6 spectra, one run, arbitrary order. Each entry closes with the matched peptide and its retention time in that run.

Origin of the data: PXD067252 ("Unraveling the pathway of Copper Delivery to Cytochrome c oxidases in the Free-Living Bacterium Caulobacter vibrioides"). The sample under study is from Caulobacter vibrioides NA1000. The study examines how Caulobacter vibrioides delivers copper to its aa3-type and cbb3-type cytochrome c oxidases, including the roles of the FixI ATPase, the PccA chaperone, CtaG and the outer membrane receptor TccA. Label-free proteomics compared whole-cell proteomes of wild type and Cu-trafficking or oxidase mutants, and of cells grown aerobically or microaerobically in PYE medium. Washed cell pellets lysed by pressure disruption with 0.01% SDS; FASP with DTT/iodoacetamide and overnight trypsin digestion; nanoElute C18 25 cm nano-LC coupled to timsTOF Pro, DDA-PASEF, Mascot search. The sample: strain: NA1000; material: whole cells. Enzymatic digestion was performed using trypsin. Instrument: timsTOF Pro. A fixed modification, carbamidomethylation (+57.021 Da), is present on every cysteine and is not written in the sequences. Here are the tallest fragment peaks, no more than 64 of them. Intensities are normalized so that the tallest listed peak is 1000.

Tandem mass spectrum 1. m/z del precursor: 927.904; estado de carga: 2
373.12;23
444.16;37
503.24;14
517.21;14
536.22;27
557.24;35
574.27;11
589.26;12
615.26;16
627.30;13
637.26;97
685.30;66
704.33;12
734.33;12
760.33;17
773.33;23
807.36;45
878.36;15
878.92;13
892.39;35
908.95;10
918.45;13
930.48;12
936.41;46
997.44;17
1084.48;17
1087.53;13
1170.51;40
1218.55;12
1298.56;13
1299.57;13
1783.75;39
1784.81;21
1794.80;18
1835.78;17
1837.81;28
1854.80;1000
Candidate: APCDLQSFEAVTMDDR
Confidence: confident, 99%
Annotated peaks: internal PCD at 373.12, b(4) at 444.16, internal CDLQ at 517.21, y(4) at 536.22, b(5) at 557.24, y(5) at 637.26, b(6) at 685.30, y(7) at 807.36, y(15)++ at 892.39, y(8) at 936.41, y(10) at 1170.51, b(11) at 1218.55, y(11) at 1298.56, y(11) isotope at 1299.57, y(15) at 1783.75, prec at 1854.80
RT: 37.8 min

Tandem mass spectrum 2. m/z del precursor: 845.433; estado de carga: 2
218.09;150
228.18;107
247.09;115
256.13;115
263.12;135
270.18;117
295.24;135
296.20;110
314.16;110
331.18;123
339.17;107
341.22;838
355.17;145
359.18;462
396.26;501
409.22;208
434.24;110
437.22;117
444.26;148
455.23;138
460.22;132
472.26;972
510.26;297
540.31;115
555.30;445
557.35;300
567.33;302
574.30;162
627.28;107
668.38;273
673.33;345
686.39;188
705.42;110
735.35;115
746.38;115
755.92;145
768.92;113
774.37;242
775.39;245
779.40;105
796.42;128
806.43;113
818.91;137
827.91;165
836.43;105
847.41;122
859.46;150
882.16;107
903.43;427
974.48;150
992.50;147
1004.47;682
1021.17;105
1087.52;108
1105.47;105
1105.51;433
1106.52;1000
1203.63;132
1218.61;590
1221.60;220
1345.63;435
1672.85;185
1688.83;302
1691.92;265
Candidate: ILNMLTTETYTAYR
Confidence: confident, 99%
Annotated peaks: b(3) at 341.22, internal LNM at 359.18, y(3) at 409.22, a(4) at 444.26, b(4)-NH3 at 455.23, internal NMLT at 460.22, b(4) at 472.26, y(4) at 510.26, b(5)-H2O at 567.33, b(6)-H2O at 668.38, y(5) at 673.33, b(6) at 686.39, y(6) at 774.37, prec-H2O++ at 836.43, y(7) at 903.43, y(8) at 1004.47, y(9)-H2O at 1087.52, y(9) at 1105.51, y(10) at 1218.61
RT: 38.9 min

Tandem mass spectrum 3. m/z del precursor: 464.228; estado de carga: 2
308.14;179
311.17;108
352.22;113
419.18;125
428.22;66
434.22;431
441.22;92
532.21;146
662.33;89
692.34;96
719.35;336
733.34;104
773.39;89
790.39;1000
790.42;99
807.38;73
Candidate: HAGLDMQR
Confidence: confident, 99%
Annotated peaks: y(3) at 434.22, y(4)-NH3 at 532.21, y(5) at 662.33, y(6) at 719.35, y(7) at 790.39
RT: 16.1 min

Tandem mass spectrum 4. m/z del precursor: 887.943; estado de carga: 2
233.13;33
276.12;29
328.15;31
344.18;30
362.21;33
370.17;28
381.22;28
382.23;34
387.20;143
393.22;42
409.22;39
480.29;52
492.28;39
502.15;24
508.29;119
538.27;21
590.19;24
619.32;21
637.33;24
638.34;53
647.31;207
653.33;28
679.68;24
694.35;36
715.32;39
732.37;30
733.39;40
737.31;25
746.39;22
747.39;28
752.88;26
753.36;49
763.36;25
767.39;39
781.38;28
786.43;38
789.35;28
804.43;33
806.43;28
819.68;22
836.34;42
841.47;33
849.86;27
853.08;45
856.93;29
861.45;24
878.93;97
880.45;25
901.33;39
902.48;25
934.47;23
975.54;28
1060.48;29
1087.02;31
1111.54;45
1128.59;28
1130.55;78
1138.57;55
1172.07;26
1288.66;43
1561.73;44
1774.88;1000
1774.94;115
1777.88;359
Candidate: ITGHVEGSTFVPYPDR
Confidence: confident, 99%
Annotated peaks: y(3)-NH3 at 370.17, a(4) at 381.22, y(3) at 387.20, b(4) at 409.22, a(5) at 480.29, b(5) at 508.29, b(6)-H2O at 619.32, b(6) at 637.33, y(5) at 647.31, b(7) at 694.35, y(6) at 746.39, b(8)-H2O at 763.36, b(8) at 781.38, prec-H2O++ at 878.93, b(11) at 1128.59, y(10) at 1138.57, prec at 1774.88
RT: 30.7 min

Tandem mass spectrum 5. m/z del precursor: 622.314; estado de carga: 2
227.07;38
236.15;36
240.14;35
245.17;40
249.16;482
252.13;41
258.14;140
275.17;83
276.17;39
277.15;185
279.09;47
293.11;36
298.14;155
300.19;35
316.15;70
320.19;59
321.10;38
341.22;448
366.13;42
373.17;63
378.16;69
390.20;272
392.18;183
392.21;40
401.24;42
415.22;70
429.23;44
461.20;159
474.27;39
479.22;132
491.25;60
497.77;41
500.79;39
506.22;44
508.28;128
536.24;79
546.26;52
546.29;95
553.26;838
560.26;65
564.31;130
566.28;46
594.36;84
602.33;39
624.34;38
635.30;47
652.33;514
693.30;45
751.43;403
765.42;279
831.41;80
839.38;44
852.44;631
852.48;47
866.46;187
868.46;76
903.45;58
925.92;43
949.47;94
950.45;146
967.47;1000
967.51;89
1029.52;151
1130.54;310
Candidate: LYDSLVYDQK
Confidence: confident, 99%
Annotated peaks: a(2) at 249.16, y(2)-NH3 at 258.14, y(2) at 275.17, b(2) at 277.15, internal DSL-H2O at 298.14, internal SLV at 300.19, internal DSL at 316.15, y(3)-NH3 at 373.17, internal VYD at 378.16, y(3) at 390.20, b(3) at 392.18, internal DSLV at 415.22, b(4)-H2O at 461.20, b(4) at 479.22, internal LVYD at 491.25, y(4)-NH3 at 536.24, y(4) at 553.26, y(5)-NH3 at 635.30, y(5) at 652.33, y(6) at 765.42, y(7) at 852.44, y(8)-H2O at 949.47, y(8)-NH3 at 950.45, y(8) at 967.47, y(9) at 1130.54
Probably co-isolated: LTYDPEALPPK, charge 2, m/z 622.33; its peaks: y(3) at 341.22, y(7) at 751.43, y(8) at 866.46, b(8) at 903.45, y(9) at 1029.52
RT: 31.0 min

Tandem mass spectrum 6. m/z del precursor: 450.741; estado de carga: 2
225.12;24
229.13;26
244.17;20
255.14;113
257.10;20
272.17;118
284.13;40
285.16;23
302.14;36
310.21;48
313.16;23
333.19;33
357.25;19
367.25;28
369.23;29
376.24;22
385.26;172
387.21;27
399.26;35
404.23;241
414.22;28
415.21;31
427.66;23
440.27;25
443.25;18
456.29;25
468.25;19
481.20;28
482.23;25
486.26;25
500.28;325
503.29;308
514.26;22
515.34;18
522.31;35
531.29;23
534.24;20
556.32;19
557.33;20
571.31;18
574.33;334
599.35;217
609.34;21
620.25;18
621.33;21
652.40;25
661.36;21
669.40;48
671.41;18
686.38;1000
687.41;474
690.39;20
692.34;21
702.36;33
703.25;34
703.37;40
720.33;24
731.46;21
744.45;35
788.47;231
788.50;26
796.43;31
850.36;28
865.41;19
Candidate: DVSVDIPR
Confidence: confident, 99%
Annotated peaks: y(2)-NH3 at 255.14, y(2) at 272.17, b(3)-H2O at 284.13, b(3) at 302.14, y(3) at 385.26, y(4) at 500.28, y(5) at 599.35, y(6) at 686.38
RT: 30.2 min